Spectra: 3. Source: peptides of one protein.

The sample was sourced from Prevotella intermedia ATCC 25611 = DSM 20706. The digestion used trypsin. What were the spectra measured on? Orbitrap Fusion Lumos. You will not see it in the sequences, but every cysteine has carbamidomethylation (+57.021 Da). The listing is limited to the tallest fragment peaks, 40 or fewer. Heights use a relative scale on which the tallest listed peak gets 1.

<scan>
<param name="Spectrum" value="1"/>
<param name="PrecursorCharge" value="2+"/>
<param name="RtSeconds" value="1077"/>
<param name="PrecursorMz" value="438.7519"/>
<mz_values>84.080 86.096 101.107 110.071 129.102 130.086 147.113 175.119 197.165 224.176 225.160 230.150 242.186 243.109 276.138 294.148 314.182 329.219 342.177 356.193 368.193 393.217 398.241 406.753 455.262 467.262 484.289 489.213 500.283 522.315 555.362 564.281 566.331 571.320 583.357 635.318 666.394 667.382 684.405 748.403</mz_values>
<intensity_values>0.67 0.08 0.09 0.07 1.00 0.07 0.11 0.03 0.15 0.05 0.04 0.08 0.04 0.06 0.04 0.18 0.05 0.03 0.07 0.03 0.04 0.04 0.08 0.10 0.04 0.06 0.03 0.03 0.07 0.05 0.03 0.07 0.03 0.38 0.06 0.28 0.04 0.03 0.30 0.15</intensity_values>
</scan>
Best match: KLAGNVM[Oxidation]K
Chance of being right: 99%
Peak assignments: 84.080 -> K-NH3 immonium, 86.096 -> L/I immonium, 101.107 -> a1, 129.102 -> y1-H2O, 130.086 -> y1-NH3, 147.113 -> y1, 224.176 -> b2-H2O, 225.160 -> b2-NH3, 230.150 -> y2-CH4SO, 242.186 -> b2, 243.109 -> int AGN, 276.138 -> y2-H2O, 294.148 -> y2, 329.219 -> y3-CH4SO, 342.177 -> int AGNV, 356.193 -> int LAGN, 393.217 -> y3, 406.753 -> precursor-CH4SO++, 467.262 -> b5-NH3, 484.289 -> b5, 500.283 -> y5-CH4SO, 555.362 -> a6, 564.281 -> y5, 566.331 -> b6-NH3, 571.320 -> y6-CH4SO, 583.357 -> b6, 635.318 -> y6, 666.394 -> b7-CH4SO, 684.405 -> y7-CH4SO, 748.403 -> y7

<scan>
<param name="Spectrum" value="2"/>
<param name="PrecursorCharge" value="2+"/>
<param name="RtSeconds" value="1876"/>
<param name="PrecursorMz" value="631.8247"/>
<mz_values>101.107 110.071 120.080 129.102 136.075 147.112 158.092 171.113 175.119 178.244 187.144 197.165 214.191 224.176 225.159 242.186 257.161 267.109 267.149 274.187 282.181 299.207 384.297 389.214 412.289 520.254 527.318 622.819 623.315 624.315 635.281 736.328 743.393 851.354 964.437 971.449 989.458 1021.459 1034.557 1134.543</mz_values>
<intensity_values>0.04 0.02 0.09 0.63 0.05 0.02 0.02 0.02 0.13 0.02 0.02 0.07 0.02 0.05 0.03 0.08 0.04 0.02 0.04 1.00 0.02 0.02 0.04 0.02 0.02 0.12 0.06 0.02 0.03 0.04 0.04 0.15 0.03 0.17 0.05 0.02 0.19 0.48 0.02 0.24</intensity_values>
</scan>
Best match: KLGLDTDMDVR
Chance of being right: 99%
Peak assignments: 101.107 -> a1, 158.092 -> y1-NH3, 171.113 -> int LG, 175.119 -> y1, 214.191 -> a2, 224.176 -> b2-H2O, 225.159 -> b2-NH3, 242.186 -> b2, 257.161 -> y2-NH3, 274.187 -> y2, 282.181 -> b3-NH3, 299.207 -> b3, 384.297 -> a4, 389.214 -> y3, 412.289 -> b4, 520.254 -> y4, 527.318 -> b5, 622.819 -> precursor-H2O++, 623.315 -> precursor-NH3++, 635.281 -> y5, 736.328 -> y6, 743.393 -> b7, 851.354 -> y7, 964.437 -> y8, 971.449 -> b9-H2O, 989.458 -> b9, 1021.459 -> y9, 1134.543 -> y10

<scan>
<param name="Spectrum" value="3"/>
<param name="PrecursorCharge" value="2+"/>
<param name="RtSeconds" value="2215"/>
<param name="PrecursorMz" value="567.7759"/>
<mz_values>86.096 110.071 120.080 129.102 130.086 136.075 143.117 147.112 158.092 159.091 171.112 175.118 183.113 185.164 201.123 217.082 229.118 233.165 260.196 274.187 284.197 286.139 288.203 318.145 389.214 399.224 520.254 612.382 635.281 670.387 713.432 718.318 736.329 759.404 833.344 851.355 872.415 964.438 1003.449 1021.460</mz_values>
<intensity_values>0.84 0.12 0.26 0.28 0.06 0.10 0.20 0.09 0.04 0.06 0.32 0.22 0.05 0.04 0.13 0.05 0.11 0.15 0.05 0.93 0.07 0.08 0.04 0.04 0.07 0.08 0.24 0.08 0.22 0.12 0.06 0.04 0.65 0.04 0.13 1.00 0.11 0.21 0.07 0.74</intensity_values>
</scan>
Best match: LGLDTDMDVR
Chance of being right: 99%
Peak assignments: 86.096 -> L/I immonium, 143.117 -> a2, 158.092 -> y1-NH3, 171.112 -> b2, 175.118 -> y1, 201.123 -> int LD-CO, 217.082 -> int DT, 229.118 -> int LD, 274.187 -> y2, 284.197 -> b3, 286.139 -> int GLD, 318.145 -> y5++, 389.214 -> y3, 399.224 -> b4, 520.254 -> y4, 635.281 -> y5, 718.318 -> y6-H2O, 736.329 -> y6, 833.344 -> y7-H2O, 851.355 -> y7, 964.438 -> y8, 1003.449 -> y9-H2O, 1021.460 -> y9

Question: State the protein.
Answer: DNA-directed RNA polymerase (rpoB, K4LMZ7).

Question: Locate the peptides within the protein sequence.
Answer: KLAGNVMK (228-235), KLGLDTDMDVR (357-367), LGLDTDMDVR (358-367).

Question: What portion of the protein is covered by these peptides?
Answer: Of 747 residues, they cover 19 (3%).